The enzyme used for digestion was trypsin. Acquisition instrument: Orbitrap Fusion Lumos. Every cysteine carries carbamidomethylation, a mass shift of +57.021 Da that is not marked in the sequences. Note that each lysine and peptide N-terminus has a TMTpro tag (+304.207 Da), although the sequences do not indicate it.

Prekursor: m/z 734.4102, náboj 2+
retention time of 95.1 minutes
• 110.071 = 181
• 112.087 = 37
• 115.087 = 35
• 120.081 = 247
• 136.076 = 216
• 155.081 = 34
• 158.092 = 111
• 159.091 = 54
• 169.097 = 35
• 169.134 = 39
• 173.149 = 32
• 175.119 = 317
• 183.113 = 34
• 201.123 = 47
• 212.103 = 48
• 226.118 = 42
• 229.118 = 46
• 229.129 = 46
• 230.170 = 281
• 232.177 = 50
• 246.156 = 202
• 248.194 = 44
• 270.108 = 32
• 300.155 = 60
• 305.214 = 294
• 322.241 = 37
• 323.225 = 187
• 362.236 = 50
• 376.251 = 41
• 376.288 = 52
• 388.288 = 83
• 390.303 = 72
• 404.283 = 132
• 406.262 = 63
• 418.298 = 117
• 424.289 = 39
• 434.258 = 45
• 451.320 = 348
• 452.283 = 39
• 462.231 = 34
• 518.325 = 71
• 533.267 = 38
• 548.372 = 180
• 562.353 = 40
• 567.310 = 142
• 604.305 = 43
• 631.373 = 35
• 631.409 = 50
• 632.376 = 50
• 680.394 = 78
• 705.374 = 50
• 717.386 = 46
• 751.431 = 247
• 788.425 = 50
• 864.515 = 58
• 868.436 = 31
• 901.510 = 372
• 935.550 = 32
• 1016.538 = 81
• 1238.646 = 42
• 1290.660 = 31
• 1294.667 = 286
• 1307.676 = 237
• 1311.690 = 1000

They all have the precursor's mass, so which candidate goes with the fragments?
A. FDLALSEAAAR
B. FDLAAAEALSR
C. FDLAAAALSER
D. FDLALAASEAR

Which one? D, FDLALAASEAR. b and y ion matches: 12 for A, 9 for B, 9 for C and 15 for D.

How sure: 99%
Peak labels:
R-NH3 immonium	112.087
F immonium	120.081
y1-NH3	158.092
y1	175.119
y2-NH3	229.129
y2	246.156
internal DLA	300.155
whole tag	305.214
a1	424.289
b1	452.283
y4	462.231
y5	533.267
b2	567.310
y6	604.305
b3	680.394
y7	717.386
b4	751.431
y8	788.425
b5	864.515
y9	901.510
b6	935.550
y10	1016.538